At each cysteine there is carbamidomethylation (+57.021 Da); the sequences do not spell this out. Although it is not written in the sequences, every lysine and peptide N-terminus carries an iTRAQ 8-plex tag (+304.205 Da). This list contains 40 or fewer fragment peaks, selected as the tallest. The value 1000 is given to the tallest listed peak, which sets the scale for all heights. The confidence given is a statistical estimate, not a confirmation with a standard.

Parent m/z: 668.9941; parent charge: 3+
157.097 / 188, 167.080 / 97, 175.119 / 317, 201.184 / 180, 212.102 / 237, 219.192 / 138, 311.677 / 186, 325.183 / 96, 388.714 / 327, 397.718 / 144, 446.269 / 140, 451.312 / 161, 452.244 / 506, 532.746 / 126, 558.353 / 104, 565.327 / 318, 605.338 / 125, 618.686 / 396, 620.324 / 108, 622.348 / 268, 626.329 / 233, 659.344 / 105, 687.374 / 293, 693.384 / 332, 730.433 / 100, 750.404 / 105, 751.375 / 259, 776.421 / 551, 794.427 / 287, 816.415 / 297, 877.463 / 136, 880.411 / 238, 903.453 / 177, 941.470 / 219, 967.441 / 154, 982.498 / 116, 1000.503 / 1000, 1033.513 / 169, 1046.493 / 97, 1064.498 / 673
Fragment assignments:
* 175.12 = y1+ +R
* 446.27 = y4+ +GTI
* 751.38 = y7+ +SAM[Oxidation]
* 880.41 = y8+ +E
* 967.44 = y9+ +S
* 1064.50 = y10+ +P
* 532.75 = y10++
* 452.24 = b1+ +M[Oxidation]
* 565.33 = b2+ +L
* 622.35 = b3+ +G
* 693.38 = b4+ +A
* 794.43 = b5+ +T
* 941.47 = b6+ +M[Oxidation]
* 687.37 = y7-CH4SO+
* 816.42 = y8-CH4SO+
* 903.45 = y9-CH4SO+
* 1000.50 = y10-CH4SO+
* 1046.49 = y10-H2O+
* 558.35 = b3-CH4SO+
* 730.43 = b5-CH4SO+
* 776.42 = b5-H2O+
* 877.46 = b6-CH4SO+
Candidates, best first: {"M[Oxidation]LGATM[Oxidation]PSESAM[Oxidation]GTIR": 0.99}
Mods: oxidation on M1, oxidation on M6 and oxidation on M12
Elemental formula: C74[13C]7H141N22[15N]O29S3
Calculated mass: 2003.9633 Da
Mass error: -1.4 ppm
Bonds covered: 11 of 15
Observed mass: 2003.960 Da

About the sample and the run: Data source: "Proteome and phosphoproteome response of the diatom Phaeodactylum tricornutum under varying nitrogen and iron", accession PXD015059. The specimen is from Phaeodactylum tricornutum. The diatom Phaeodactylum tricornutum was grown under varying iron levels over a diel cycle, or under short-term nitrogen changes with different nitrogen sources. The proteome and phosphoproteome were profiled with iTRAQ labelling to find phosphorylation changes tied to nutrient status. Recorded for this sample: material: cells; fraction: fraction 2. MS/MS acquired on LTQ Orbitrap Velos.